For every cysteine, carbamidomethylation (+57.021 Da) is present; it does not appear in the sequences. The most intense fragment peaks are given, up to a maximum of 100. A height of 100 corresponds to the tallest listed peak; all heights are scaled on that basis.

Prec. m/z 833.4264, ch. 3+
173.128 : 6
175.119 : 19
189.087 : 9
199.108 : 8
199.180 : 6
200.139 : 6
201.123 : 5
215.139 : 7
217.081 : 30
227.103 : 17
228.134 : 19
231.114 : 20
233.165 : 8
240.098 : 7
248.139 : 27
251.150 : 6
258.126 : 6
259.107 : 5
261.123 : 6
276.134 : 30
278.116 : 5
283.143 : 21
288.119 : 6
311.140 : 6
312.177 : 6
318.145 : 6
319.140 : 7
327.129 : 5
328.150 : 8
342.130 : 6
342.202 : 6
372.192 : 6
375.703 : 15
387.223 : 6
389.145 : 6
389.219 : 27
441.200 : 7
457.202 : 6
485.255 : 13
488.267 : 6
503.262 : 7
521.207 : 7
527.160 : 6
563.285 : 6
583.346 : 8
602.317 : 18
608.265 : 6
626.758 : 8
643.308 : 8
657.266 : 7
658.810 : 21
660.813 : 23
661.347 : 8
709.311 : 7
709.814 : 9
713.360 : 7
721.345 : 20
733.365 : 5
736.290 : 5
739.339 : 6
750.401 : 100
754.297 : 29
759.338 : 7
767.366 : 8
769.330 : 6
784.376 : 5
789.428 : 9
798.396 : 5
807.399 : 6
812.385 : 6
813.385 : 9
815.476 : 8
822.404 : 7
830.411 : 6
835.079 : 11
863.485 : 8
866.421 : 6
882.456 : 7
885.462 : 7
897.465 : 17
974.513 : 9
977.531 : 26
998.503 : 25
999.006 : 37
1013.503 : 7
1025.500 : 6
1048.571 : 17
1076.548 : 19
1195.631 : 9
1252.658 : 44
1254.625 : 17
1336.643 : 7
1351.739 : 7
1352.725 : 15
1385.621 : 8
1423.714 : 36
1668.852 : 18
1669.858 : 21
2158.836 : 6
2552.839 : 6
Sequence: QFINPETPGYVGFANLPNQVHR (prob. 0.99)
Mods: none
Matched intensity: 43%
From protein: Septin-2 (SEPTIN2, Q15019)
Protein positions: 8-29
Neutral mass: 2497.257 Da
Stretches of unproven order: Q1-F2, P5-E6, P8-Y10, P17-V20
What each peak is: y1+ at 175.119, a2+ at 248.139, b2-H2O+ at 258.126, b2-NH3+ at 259.107, b2+ at 276.134, y2+ at 312.177, internal-PGY at 318.145, internal-PET at 328.150, b3-NH3+ at 372.192, y6++ at 375.703, b3+ at 389.219, b4-H2O+ at 485.255, b4+ at 503.262, y6-NH3+ at 733.365, y6+ at 750.401, b7-H2O+ at 812.385, b7-NH3+ at 813.385, b7+ at 830.411, y7+ at 863.485, y16++ at 885.462, y8+ at 977.531, y18++ at 998.503, y18++ iso1 at 999.006, y9+ at 1048.571, y10+ at 1195.631, y11+ at 1252.658, y12+ at 1351.739, y15+ at 1668.852, y15+ iso1 at 1669.858

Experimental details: Sample source (organism): Homo sapiens. Experimental condition: material: peripheral blood mononuclear cell nuclear extract; treatment: none (nuclear proteome); extract: nuclear extract, FASP digest; method: label-free, UPS2 spike-in. Fragmentation mode: HCD.